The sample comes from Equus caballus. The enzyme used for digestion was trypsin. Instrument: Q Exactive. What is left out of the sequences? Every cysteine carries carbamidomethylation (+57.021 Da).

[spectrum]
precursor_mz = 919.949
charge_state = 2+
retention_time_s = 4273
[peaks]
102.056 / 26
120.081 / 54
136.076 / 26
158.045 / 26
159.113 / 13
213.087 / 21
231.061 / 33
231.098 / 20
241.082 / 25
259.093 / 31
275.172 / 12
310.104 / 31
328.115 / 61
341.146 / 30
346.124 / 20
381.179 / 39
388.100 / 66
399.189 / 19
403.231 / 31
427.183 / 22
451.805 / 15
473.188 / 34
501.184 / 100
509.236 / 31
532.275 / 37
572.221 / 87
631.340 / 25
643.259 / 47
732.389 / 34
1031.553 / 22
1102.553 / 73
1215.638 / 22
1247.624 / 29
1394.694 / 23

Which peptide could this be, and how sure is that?
  EESVFSELWTVEQGAK (prob. 99%)

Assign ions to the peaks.
102.056 = a1; 120.081 = imm. F; 231.098 = a2; 241.082 = b2-H2O; 259.093 = b2; 275.172 = y3; 328.115 = b3-H2O; 346.124 = b3; 403.231 = y4; 427.183 = b4-H2O; 532.275 = y5; 631.340 = y6; 732.389 = y7; 1031.553 = y9; 1247.624 = y11; 1394.694 = y12

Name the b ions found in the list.
b2 and b3.

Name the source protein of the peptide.
Antiviral innate immune response receptor RIG-I (RIGI, A0A9L0TQS8), residues 274 to 289.